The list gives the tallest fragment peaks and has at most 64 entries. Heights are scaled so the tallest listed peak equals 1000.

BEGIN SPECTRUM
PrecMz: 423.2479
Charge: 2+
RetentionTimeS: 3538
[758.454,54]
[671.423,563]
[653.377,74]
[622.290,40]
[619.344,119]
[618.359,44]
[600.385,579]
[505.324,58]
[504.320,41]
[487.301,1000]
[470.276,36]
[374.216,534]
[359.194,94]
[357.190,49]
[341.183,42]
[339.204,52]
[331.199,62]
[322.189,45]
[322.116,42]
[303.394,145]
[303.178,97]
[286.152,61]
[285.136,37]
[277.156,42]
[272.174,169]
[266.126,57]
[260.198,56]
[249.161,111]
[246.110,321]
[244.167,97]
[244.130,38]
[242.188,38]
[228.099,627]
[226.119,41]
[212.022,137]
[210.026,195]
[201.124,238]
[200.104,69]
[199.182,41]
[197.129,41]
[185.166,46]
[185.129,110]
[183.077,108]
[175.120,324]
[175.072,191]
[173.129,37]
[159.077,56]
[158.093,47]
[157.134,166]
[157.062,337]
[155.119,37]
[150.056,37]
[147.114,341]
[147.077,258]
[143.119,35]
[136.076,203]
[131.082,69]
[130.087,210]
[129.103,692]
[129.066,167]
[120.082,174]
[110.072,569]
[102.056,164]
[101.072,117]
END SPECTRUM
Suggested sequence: SSALLAQR
Estimated confidence: confident
Other possibilities: none
Mods: none | Chemical formula: C35H64N12O12 | Theoretical neutral mass: 844.4767 Da | Precursor error: +5.4 ppm | Bonds covered: 7 of 7 | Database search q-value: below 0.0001 | Protein match: beta-N-acetylhexosaminidase (Hexo2, Q9W3C4) | Location: 583-590 | Measured neutral mass: 844.481 Da
Peak assignments:
- 175.120: y1+
- 303.178: y2+
- 374.216: y3+
- 487.301: y4+
- 600.385: y5+
- 671.423: y6+
- 758.454: y7+
- 175.072: b2+
- 246.110: b3+
- 359.194: b4+
- 158.093: y1-NH3+
- 286.152: y2-NH3+
- 357.190: y3-NH3+
- 470.276: y4-NH3+
- 157.062: b2-H2O+
- 228.099: b3-H2O+
- 341.183: b4-H2O+
- 147.077: a2+
- 331.199: a4+
- 131.082: int. SA-CO
- 157.134: int. AL-CO
- 159.077: int. SA
- 185.129: int. AL
- 200.104: int. AQ
- 101.072: Imm-Q

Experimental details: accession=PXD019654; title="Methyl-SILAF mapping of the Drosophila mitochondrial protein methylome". Species sampled: Drosophila melanogaster. Protease: trypsin. The method of fragmentation was HCD.